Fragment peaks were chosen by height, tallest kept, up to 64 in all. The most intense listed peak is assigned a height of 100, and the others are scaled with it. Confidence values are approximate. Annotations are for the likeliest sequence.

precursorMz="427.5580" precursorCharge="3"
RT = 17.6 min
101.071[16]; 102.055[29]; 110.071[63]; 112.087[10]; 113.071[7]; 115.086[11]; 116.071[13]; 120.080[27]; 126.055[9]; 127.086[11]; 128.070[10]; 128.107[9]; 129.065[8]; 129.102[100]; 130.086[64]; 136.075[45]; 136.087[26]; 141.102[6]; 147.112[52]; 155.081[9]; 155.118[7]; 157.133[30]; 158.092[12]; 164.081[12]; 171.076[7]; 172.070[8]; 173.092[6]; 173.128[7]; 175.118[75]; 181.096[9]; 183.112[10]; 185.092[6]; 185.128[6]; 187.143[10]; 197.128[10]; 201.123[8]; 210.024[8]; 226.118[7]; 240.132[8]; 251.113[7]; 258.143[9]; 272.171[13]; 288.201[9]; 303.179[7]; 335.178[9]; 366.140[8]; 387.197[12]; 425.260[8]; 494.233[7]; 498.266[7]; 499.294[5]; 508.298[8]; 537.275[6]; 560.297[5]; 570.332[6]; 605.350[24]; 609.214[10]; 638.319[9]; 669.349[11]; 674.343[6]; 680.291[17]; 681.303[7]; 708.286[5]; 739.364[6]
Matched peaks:
mz,ion
147.112,y1
560.297,y5
674.343,y6
164.081,b1
251.113,b2
366.140,b3
494.233,b4
129.102,y1-18
130.086,y1-17
258.143,y2-18
136.087,a1
102.055,immonium E
110.071,immonium H
Putative peptide: [+26.0157]-HSDKLNGNLEK, likely
Observed mass: 1279.652 Da

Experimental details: The sample under study is from Homo sapiens. Digestion was done with trypsin. Fragmentation: HCD; instrument: Q Exactive.